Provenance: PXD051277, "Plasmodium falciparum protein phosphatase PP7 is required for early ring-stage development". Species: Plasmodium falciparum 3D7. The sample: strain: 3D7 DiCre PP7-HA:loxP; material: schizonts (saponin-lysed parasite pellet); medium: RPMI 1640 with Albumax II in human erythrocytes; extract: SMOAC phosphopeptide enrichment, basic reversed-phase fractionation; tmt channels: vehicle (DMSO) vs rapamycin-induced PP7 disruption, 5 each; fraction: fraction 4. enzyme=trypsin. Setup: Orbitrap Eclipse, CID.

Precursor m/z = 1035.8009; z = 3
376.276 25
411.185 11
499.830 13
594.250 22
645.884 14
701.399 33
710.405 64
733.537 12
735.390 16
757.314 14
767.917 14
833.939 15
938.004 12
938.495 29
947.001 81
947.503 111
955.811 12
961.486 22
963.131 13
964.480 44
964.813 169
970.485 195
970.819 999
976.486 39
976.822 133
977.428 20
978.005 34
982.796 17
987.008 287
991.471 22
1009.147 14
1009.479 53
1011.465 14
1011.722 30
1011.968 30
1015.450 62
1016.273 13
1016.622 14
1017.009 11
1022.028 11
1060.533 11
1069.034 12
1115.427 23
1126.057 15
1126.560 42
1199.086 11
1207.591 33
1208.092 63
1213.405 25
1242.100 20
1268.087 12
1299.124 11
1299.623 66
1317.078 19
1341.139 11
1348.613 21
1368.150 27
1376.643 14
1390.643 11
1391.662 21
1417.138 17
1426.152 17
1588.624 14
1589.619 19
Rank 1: (+229.16)-T(+79.97)NS(+79.97)YNEDNLMDEYEQHK(+229.16)K(+229.16) - high
Monoisotopic mass: 3104.3808 Da | Bond coverage: 11 of 17 | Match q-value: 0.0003 | Protein match: Bromodomain protein 2, putative (PF3D7_1212900, Q8I5S4) | Location: 472-489
Peak annotations: {"947.503": "y11++ isotope", "947.001": "y11++", "710.405": "y7++", "1208.092": "y15++ isotope", "701.399": "y7-H2O++", "1207.591": "y15++", "938.495": "y11-NH3++", "1213.405": "b7", "376.276": "y1", "1115.427": "b7-H3PO4", "594.250": "b3-H3PO4", "1242.100": "y16-H3PO4++", "1589.619": "b11-H3PO4 isotope", "1126.057": "y14++", "757.314": "b4-H3PO4", "767.917": "y8++", "645.884": "y6++", "1588.624": "b11-H3PO4", "499.830": "y4++", "733.537": "y2", "938.004": "y11-H2O++", "1069.034": "y13++", "1060.533": "y13-NH3++", "411.185": "b1", "1299.124": "y17-H3PO4++", "1199.086": "y15-NH3++"}